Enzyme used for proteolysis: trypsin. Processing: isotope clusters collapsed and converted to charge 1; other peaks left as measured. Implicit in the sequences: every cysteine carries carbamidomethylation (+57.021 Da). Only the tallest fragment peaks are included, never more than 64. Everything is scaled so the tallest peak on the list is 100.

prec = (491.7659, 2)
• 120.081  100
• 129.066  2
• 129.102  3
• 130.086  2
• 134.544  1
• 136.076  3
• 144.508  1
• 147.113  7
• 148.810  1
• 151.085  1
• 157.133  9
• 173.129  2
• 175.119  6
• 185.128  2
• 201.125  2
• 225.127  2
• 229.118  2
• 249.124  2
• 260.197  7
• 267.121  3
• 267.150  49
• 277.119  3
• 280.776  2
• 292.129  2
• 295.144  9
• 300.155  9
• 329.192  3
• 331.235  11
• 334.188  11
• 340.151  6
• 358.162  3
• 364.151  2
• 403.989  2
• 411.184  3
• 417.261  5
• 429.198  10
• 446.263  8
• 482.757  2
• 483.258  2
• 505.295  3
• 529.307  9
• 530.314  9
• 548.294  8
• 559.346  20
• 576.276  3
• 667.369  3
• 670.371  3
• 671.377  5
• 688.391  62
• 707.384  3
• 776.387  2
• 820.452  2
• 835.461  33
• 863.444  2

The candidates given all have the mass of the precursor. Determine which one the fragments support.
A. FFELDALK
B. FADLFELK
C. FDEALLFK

A, namely FFELDALK. Count of matched b and y ions: 8 for A, 3 for B and 3 for C.

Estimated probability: 99%
Annotation: 147.113 is y1, 260.197 is y2, 331.235 is y3, 446.263 is y4, 559.346 is y5, 688.391 is y6, 835.461 is y7, 295.144 is b2, 129.102 is y1-H2O, 130.086 is y1-NH3, 670.371 is y6-H2O, 267.150 is a2, 482.757 is precursor-H2O(2+), 483.258 is precursor-NH3(2+), 157.133 is int AL-CO, 185.128 is int AL, 201.125 is int LD-CO, 229.118 is int LD, 249.124 is int FE-CO, 277.119 is int FE, 300.155 is int LDA, 340.151 is int ELD-H2O, 358.162 is int ELD, 429.198 is int ELDA, 120.081 is imm(F)